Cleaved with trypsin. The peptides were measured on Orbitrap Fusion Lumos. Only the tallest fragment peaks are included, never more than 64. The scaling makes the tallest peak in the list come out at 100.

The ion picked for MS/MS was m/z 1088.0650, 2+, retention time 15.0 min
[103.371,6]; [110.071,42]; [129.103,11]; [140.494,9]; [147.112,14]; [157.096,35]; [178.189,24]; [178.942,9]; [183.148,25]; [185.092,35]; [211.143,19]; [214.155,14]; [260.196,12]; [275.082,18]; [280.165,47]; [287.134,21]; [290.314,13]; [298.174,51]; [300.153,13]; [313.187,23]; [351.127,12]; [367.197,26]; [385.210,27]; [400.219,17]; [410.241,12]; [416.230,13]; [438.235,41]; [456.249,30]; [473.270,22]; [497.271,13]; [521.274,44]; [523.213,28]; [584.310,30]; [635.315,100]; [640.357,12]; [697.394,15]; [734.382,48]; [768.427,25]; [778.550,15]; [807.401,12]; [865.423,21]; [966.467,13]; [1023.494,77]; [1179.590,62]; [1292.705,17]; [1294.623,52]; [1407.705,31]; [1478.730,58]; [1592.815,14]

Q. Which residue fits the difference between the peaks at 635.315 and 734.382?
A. The gap comes to 99.067. The residue that fits is valine (V), residue mass 99.068.

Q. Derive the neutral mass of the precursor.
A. Subtract 1.00728 from the m/z and multiply the result by 2: 2174.115 Da.

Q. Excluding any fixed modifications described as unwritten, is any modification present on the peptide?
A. Yes. Modification entry: carbamidomethylation on C18.

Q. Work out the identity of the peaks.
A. y(1) 147.112, y(2) 260.196, y(4) 521.274, y(5) 635.315, y(6) 734.382, y(7) 865.423, y(8) 966.467, y(9) 1023.494, y(11) 1179.590, y(12) 1294.623, y(13) 1407.705, y(14) 1478.730, b(2) 185.092, b(3) 298.174, b(4) 385.210, b(5) 456.249, b(6) 584.310, b(7) 697.394, b(8) 768.427, y(1)-H2O 129.103, b(3)-H2O 280.165, b(4)-H2O 367.197, b(5)-H2O 438.235, b(14)-H2O 1292.705, a(2) 157.096, int(PI-CO) 183.148, int(PI) 211.143, int(NC(cam)) 275.082, int(SAQ) 287.134, int(ALD) 300.153, int(AQL) 313.187, int(ISAQ) 400.219, int(PISAQ) 497.271

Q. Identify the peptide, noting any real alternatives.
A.
1. SPISAQLALDGVGTMVNC(cam)TIK: 99%

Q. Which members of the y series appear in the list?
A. y1, y2, y4, y5, y6, y7, y8, y9, y11, y12, y13 and y14.

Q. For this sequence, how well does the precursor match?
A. We calculate m/z 1088.0610, so the error is +3.6 ppm.